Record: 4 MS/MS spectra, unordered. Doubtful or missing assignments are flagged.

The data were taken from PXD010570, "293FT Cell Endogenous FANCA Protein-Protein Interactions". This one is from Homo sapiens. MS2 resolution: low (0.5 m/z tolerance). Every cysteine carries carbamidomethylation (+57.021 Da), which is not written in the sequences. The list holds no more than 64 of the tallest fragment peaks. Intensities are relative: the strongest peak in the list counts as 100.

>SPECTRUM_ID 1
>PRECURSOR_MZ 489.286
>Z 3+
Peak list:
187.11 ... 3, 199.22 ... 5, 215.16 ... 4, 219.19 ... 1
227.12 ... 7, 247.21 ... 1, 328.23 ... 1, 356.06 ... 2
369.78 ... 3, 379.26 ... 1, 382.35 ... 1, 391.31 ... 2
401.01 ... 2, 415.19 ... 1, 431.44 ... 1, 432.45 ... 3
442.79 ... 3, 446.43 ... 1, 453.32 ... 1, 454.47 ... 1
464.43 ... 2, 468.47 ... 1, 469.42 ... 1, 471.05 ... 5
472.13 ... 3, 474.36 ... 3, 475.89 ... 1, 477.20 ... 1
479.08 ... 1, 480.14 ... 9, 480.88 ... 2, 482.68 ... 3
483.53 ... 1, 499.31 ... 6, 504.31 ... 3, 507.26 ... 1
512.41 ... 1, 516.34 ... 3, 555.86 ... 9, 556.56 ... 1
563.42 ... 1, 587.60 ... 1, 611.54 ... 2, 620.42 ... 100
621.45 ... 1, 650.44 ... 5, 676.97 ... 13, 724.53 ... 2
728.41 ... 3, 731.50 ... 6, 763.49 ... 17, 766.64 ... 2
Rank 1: LIKLDQVLSKT[Phospho]K
Conf.: fair, 65%
Not ruled out: LIKLDQVLS[Phospho]KTK, speculative, 25%
Fragment matches for the leading candidate: y10^2 620.42, y11^2 676.97, b2 227.12, a2 199.22

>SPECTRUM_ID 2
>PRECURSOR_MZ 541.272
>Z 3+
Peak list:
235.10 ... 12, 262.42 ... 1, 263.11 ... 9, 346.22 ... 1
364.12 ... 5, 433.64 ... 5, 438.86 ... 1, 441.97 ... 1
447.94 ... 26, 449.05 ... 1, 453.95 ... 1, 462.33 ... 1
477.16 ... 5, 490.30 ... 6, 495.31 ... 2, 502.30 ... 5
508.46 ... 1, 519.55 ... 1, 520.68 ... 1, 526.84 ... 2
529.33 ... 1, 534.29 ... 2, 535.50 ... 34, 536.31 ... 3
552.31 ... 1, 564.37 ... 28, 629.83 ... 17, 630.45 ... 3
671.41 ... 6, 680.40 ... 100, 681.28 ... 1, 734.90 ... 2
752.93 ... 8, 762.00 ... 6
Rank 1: unassigned

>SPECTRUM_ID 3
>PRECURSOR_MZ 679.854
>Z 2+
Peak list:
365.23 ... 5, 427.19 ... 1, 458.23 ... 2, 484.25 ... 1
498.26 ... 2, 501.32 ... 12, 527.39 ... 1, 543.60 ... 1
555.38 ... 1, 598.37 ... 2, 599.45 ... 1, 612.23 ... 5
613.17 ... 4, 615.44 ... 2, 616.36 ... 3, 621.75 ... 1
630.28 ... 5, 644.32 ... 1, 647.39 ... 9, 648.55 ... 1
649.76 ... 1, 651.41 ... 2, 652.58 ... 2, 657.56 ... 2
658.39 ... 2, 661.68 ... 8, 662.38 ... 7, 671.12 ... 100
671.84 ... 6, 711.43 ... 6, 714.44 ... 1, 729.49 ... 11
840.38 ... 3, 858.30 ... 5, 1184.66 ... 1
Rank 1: S[Phospho]YLGEIDLLKK
Conf.: fair, 75%
Not ruled out: SY[Phospho]LGEIDLLKK, speculative, 20%
Fragment matches for the leading candidate: precursor-H2O^2 671.12, y4 501.32, y6 729.49, y6-H2O 711.43, b5-H2O 612.23, b5 630.28, y6^2 365.23, b7 858.30, b7-H2O 840.38, y5 616.36, y5-H2O 598.37, y5-H2O isotope 599.45

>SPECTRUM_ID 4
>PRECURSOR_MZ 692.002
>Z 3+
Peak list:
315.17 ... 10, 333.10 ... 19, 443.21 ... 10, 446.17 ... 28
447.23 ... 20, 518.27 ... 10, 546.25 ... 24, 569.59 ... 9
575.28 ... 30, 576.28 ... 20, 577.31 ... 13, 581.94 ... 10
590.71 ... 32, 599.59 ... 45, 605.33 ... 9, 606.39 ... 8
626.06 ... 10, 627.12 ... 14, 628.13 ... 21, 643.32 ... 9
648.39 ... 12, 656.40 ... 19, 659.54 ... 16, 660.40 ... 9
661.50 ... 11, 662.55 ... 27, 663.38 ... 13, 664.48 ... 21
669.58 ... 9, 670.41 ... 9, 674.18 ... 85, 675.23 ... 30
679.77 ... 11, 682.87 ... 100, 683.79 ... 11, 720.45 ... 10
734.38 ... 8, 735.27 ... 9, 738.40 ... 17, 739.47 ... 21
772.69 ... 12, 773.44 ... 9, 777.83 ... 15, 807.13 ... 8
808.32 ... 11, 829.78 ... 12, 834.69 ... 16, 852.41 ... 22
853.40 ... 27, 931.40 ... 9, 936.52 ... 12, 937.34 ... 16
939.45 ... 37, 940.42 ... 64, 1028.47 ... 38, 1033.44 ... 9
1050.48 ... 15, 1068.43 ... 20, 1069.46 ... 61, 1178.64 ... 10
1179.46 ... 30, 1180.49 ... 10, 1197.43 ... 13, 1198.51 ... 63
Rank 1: unassigned